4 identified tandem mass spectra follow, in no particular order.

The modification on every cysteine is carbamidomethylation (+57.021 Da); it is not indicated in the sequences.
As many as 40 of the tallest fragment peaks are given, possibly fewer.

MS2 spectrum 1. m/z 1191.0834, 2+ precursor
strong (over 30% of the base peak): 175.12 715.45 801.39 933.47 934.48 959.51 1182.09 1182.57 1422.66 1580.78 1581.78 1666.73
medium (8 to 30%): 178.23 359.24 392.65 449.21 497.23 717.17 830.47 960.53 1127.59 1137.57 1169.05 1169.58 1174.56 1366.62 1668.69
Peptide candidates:
1. LGLMRDDTIYEDEDVKEAIR	strong
Modified residues: none; Error: -2.4 ppm
Labelled peaks: 175.12 y_1; 359.24 y_3; 715.45 y_6; 830.47 y_7; 959.51 y_8; 1580.78 y_13; 801.39 b_7; 1422.66 b_12; 1666.73 b_14; 1182.09 prec-H2O^2; 1182.57 prec-NH3^2; 1581.78 y_13 iso1

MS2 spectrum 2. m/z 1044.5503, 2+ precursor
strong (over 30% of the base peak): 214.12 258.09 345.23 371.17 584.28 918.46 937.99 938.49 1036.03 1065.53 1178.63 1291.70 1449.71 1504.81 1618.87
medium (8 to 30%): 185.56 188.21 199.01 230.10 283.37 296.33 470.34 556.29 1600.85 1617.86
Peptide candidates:
1. VNPCIGGVILFHETLYQK	strong
Modified residues: only the fixed ones; Error: -0.6 ppm
Labelled peaks: 918.46 y_7; 1065.53 y_8; 1291.70 y_10; 1504.81 y_13; 937.99 y_16^2; 214.12 b_2; 584.28 b_5; 556.29 a_5; 1036.03 prec-NH3^2; 230.10 int(PC-CO); 258.09 int(PC); 371.17 int(PCI); 938.49 y_16^2 iso1

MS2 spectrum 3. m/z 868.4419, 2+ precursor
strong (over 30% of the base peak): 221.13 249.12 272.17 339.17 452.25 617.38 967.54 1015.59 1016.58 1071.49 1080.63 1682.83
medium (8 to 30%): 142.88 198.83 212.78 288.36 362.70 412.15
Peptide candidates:
1. TFEDYLHNVVFVPR	strong
Modified residues: none; Error: -2.1 ppm
Labelled peaks: 272.17 y_2; 617.38 y_5; 967.54 y_8; 1080.63 y_9; 249.12 b_2; 221.13 a_2

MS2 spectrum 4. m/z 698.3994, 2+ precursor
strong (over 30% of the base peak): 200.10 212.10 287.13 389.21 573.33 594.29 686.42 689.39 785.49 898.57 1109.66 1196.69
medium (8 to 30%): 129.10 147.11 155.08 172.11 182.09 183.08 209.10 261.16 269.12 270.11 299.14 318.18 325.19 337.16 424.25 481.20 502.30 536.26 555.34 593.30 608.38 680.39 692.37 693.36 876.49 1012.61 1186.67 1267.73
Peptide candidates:
1. QASPNIVIALAGNK	very strong
Modified residues: none; Error: -2.8 ppm
Labelled peaks: 147.11 y_1; 261.16 y_2; 318.18 y_3; 389.21 y_4; 502.30 y_5; 573.33 y_6; 686.42 y_7; 785.49 y_8; 898.57 y_9; 1012.61 y_10; 1109.66 y_11; 555.34 y_11^2; 1196.69 y_12; 1267.73 y_13; 200.10 b_2; 287.13 b_3; 129.10 y_1-H2O; 182.09 b_2-H2O; 183.08 b_2-NH3; 269.12 b_3-H2O; 270.11 b_3-NH3; 481.20 b_5-NH3; 593.30 b_6-H2O; 594.29 b_6-NH3; 692.37 b_7-H2O; 693.36 b_7-NH3; 876.49 b_9-H2O; 172.11 a_2; 689.39 prec-H2O^2; 212.10 int(PN); 299.14 int(SPN); 325.19 int(PNI); 424.25 int(PNIV); 608.38 int(PNIVIA)

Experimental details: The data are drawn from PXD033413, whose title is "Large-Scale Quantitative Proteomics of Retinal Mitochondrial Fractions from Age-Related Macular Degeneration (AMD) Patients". Sample species: Homo sapiens. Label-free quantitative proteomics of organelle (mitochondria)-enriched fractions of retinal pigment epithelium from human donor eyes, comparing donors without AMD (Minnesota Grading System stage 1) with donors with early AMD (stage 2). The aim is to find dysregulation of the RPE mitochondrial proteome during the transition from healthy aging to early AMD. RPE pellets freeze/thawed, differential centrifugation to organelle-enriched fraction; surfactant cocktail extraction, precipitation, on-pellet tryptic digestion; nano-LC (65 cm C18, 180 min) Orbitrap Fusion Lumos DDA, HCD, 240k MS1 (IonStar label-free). The proteins had been digested by trypsin. Instrument: Orbitrap Fusion Lumos.